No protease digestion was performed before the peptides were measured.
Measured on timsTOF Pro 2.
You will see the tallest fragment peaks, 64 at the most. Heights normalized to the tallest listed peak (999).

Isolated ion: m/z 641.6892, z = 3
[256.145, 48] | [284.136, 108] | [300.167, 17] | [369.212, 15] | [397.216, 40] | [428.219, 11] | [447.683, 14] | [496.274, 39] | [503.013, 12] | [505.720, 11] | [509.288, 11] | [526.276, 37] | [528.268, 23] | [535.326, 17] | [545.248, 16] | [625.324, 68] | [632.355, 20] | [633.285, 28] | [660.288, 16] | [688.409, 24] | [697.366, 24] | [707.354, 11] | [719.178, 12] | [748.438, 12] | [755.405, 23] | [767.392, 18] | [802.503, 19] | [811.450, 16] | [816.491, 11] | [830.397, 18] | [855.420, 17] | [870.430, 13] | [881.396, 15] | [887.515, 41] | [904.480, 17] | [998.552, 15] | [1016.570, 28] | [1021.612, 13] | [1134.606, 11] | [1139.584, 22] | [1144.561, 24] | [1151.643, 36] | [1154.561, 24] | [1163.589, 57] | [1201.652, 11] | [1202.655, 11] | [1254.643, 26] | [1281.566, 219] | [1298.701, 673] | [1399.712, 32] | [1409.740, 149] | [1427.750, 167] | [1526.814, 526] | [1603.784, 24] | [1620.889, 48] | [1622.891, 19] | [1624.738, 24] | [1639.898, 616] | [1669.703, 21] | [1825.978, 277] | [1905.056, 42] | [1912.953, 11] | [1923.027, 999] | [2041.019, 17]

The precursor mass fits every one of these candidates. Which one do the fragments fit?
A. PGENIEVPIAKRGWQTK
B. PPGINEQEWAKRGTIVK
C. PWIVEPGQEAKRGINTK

C; PWIVEPGQEAKRGINTK. Matches (b and y ions) = 2 for A, 1 for B and 14 for C.

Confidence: 99%
Ions assigned: a2 at 256.145; b2 at 284.136; internal WI at 300.167; b3 at 397.216; b4 at 496.274; internal WIVE at 528.268; b5 at 625.324; y6 at 688.409; y14-NH3++ at 755.405; y15-H2O++ at 811.450; y7 at 816.491; y8 at 887.515; y16-H2O++ at 904.480; y9-H2O at 998.552; y9 at 1016.570; y11 at 1201.652; y11 13C at 1202.655; y12 at 1298.701; y13-H2O at 1409.740; y13 at 1427.750; y14 at 1526.814; y15-NH3 at 1622.891; y15 at 1639.898; y16 at 1825.978; prec at 1923.027